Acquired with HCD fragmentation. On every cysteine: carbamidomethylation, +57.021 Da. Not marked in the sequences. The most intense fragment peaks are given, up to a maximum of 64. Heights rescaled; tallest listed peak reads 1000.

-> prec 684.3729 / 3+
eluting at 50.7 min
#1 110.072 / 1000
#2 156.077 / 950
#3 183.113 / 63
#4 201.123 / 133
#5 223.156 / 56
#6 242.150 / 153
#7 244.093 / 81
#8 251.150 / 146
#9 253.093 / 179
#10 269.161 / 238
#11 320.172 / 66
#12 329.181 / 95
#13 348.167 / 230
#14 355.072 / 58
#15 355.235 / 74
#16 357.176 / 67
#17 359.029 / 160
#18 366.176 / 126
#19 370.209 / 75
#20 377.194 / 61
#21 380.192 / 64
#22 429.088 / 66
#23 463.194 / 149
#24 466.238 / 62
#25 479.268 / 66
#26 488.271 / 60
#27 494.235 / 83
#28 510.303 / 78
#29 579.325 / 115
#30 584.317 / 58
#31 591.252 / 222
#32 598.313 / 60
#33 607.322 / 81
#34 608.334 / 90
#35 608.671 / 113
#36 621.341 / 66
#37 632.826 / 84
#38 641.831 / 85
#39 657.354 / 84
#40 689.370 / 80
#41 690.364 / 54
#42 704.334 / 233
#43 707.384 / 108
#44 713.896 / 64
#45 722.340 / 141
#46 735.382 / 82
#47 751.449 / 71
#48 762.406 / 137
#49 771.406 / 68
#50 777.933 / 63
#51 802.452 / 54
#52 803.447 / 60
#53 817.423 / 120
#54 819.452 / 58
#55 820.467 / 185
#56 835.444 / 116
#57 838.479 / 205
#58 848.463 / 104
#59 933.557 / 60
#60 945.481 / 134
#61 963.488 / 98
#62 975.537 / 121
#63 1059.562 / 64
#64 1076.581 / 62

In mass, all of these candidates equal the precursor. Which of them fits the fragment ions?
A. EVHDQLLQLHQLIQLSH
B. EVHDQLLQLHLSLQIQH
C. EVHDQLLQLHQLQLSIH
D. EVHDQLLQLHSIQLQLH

Candidate D: EVHDQLLQLHSIQLQLH. Count the b and y ions that match: 11 for A, 11 for B, 12 for C and 15 for D.

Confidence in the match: almost certain, 99%
Explained peaks: {"110.072": "H immonium", "156.077": "y(1)", "201.123": "a(2)", "242.150": "int(QL)", "244.093": "int(DQ)", "251.150": "y(2)-H2O", "253.093": "int(HD)", "269.161": "y(2)", "329.181": "int(SIQ)", "348.167": "b(3)-H2O", "355.235": "int(QLL)", "357.176": "int(DQL)", "366.176": "b(3)", "370.209": "int(QLQ)", "380.192": "y(3)-NH3", "463.194": "b(4)-H2O", "466.238": "int(QLHS)", "479.268": "y(8)-H2O(2+)", "488.271": "y(8)(2+)", "494.235": "int(HDQL)", "510.303": "y(4)", "591.252": "b(5)-H2O", "598.313": "b(10)-H2O(2+)", "607.322": "b(10)(2+)", "608.334": "y(15)(3+)", "608.671": "y(15)(3+)+i", "621.341": "y(5)-NH3", "641.831": "b(11)-H2O(2+)", "704.334": "b(6)-H2O", "707.384": "b(12)(2+)", "722.340": "b(6)", "751.449": "y(6)", "762.406": "b(13)-H2O(2+)", "771.406": "b(13)(2+)", "817.423": "b(7)-H2O", "820.467": "y(7)-H2O", "835.444": "b(7)", "838.479": "y(7)", "945.481": "b(8)-H2O", "963.488": "b(8)", "975.537": "y(8)", "1059.562": "b(9)-NH3", "1076.581": "b(9)"}